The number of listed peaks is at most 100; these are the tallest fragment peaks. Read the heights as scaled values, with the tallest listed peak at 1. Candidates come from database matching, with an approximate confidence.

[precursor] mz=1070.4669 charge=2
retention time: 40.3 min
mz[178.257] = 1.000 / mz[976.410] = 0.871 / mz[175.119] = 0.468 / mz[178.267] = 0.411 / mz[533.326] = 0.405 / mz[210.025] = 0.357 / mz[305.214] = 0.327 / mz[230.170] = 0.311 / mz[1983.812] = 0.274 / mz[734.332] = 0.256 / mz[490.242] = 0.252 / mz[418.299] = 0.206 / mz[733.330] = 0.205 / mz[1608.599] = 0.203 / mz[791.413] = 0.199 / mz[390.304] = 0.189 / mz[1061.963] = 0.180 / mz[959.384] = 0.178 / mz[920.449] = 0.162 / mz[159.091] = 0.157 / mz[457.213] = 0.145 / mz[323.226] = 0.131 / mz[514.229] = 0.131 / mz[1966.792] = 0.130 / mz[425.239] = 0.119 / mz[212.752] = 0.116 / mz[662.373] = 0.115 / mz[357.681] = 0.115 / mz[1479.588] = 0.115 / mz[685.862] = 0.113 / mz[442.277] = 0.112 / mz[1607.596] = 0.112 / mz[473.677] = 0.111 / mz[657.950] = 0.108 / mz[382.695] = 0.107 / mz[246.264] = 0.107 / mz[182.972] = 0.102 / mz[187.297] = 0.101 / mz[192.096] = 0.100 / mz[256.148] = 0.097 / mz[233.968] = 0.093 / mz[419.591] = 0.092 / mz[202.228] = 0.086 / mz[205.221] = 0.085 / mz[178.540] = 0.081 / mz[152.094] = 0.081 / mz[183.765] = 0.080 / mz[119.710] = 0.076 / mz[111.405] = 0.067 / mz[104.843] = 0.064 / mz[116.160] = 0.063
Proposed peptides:
1. [TMTpro]-LDEEEEDNEGGEWER (prob. 99%)
Modifications: a TMTpro tag on the N-terminus; Theoretical neutral mass: 2138.9201 Da; Mass error: -0.4 ppm; Cleavages seen: 9 of 14; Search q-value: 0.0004; Protein: Eukaryotic translation initiation factor 3 subunit C (Eif3c, Q8R1B4); Position in protein: 287-301; Precursor neutral mass: 2138.919 Da; Stretches of unproven order: E6-D7, N8-E9, G10-E12, W13-E14
Identified fragments:
976.41,y8
175.12,y1
533.33,b2
305.21,whole tag
490.24,y3
418.30,b1
733.33,y6
1608.60,y13 isotope
791.41,b4
390.30,a1
1061.96,prec-NH3²⁺
959.38,y8-NH3
920.45,b5
159.09,imm(W)
662.37,b3
1607.60,y13

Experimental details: Sample species: Mus musculus. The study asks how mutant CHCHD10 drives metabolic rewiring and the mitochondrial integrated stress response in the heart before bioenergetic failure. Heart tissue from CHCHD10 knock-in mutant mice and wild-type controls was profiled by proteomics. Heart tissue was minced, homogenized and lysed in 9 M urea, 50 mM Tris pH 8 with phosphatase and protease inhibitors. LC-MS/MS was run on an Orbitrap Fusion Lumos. Sample conditions: material: heart. Enzyme: trypsin. Spectra from Orbitrap Fusion Lumos, fragmentation method HCD.